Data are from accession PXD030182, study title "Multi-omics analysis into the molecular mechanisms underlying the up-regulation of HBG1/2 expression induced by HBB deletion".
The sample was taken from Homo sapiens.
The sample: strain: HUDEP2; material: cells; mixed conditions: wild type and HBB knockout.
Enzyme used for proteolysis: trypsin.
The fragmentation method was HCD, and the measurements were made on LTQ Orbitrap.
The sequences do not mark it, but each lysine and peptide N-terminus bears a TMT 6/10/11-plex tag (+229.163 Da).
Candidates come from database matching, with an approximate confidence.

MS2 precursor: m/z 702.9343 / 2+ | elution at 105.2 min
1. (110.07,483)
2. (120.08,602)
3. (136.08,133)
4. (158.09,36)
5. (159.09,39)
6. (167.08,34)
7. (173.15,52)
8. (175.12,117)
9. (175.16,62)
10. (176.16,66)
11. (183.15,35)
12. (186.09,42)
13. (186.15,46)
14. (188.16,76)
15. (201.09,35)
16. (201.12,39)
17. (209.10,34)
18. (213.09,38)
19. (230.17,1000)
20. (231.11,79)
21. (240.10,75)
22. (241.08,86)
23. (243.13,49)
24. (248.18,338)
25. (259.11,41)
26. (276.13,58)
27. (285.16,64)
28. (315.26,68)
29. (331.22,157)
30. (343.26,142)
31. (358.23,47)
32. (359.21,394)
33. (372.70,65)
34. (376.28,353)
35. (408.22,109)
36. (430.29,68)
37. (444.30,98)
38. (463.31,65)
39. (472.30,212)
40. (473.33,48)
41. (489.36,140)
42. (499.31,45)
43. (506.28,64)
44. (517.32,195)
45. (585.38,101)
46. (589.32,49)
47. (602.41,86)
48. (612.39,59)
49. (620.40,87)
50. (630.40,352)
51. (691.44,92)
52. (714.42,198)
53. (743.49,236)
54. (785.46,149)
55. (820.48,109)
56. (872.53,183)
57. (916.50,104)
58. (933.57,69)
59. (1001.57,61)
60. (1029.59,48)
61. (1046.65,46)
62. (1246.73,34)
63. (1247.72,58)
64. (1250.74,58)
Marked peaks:
230.17,intact tag
359.21,b(1)
376.28,y(1)
472.30,b(2)
714.42,b(4)
331.22,a(1)
785.46,b(5)
489.36,y(2)
820.48,y(5)
916.50,b(6)
585.38,b(3)
444.30,a(2)
691.44,y(4)
620.40,y(3)
933.57,y(6)
1029.59,b(7)
1046.65,y(7)
Best hit: EIIEAMLK
Assignment confidence: confident
Mass error: +5.5 ppm | Backbone bonds with an ion: 7 of 7 | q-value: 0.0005 | Protein: Lysosome membrane protein 2 (SCARB2, Q14108) | Location: 154-161 | Residues the ladder does not order: none